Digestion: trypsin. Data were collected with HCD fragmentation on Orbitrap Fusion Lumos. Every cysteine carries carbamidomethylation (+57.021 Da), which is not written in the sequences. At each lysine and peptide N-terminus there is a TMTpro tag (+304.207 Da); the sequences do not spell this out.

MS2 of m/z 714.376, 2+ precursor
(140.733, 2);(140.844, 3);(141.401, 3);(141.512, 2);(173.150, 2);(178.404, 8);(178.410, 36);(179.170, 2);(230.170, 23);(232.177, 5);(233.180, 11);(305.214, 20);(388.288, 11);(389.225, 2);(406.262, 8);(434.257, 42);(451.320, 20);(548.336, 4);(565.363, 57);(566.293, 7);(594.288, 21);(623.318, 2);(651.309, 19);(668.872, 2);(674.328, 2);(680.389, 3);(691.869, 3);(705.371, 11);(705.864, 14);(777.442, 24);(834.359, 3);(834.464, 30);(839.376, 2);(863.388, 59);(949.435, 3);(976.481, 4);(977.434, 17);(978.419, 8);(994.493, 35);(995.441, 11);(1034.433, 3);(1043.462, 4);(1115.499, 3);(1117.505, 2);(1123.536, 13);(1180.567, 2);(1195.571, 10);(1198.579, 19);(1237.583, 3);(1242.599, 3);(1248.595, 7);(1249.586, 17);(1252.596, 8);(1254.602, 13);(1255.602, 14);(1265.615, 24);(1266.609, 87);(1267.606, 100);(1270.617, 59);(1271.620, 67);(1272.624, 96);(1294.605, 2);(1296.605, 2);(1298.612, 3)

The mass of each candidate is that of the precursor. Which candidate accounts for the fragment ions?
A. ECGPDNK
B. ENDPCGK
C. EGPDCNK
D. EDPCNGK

Candidate A, ECGPDNK.

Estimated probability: 0.99
Interpreted peaks: 305.214 -> cleaved tag | 389.225 -> y4²⁺ | 406.262 -> a1 | 434.257 -> b1 | 451.320 -> y1 | 548.336 -> y2-NH3 | 565.363 -> y2 | 566.293 -> a2 | 594.288 -> b2 | 623.318 -> a3 | 651.309 -> b3 | 680.389 -> y3 | 705.371 -> precursor-H2O²⁺ | 705.864 -> precursor-NH3²⁺ | 777.442 -> y4 | 834.464 -> y5 | 863.388 -> b5 | 949.435 -> a6 | 976.481 -> y6-H2O | 977.434 -> b6 | 994.493 -> y6